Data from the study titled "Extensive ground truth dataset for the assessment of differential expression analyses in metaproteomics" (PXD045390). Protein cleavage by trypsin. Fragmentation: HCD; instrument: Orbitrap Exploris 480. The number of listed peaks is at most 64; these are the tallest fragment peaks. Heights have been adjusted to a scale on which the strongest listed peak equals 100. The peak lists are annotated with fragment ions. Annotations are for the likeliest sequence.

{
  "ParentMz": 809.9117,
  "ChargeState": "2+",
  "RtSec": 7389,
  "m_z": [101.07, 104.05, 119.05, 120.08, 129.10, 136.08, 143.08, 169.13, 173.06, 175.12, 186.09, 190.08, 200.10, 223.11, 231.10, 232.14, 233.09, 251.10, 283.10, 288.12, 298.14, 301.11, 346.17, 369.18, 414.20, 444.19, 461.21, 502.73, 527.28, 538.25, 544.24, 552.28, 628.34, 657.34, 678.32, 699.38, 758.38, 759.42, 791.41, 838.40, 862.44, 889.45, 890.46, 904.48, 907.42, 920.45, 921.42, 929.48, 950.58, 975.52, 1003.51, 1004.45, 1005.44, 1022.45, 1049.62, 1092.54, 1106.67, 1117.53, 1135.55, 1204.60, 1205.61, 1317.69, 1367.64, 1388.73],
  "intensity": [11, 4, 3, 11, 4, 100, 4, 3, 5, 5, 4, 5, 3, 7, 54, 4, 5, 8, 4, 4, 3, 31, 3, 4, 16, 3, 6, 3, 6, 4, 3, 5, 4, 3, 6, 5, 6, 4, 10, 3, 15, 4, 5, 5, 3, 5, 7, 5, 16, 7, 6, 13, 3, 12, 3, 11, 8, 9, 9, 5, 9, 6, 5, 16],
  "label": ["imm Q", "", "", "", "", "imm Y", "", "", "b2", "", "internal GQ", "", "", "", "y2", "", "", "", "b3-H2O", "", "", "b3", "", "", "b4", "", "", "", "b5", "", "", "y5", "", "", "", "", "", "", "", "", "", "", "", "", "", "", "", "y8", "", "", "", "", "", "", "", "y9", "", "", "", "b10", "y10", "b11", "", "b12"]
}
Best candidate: DGQLLYTYLHLAPD, 99%
Modifications: none
Elemental formula: C75H111N17O23
Calculated mass: 1617.8039 Da
Precursor mass error: +3.1 ppm
Backbone bonds with an ion: 9 of 13
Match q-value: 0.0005
Order taken from the database: D1-G2, T7-L9, P13-D14